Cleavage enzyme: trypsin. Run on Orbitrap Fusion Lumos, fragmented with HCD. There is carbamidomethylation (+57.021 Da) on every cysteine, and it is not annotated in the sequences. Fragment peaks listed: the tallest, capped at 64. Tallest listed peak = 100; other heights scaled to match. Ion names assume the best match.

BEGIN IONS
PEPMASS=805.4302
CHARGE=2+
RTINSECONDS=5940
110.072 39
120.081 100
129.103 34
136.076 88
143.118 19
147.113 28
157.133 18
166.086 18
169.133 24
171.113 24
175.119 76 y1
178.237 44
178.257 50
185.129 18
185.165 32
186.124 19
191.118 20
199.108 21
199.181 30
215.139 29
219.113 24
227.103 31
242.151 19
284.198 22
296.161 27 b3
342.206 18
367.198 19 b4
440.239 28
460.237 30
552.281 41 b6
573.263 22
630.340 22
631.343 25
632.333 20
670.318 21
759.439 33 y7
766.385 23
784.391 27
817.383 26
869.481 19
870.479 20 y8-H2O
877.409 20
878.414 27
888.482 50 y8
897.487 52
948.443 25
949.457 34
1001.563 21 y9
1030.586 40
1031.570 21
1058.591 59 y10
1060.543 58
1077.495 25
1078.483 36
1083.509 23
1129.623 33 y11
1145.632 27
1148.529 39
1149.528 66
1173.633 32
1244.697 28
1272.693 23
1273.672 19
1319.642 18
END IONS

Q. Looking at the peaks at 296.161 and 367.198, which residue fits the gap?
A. They sit 71.037 apart, and that matches alanine (A) (residue mass 71.037).

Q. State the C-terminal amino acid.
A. Arginine [R].

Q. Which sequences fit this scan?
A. [-17.0265]-QIAANAGLEGSVIVER
Confidence in the match: very strong, 99%
Competing matches: none found

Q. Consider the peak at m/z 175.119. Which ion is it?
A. m/z 175.119 is identified as y1, representing the last residue (R), charge 1+.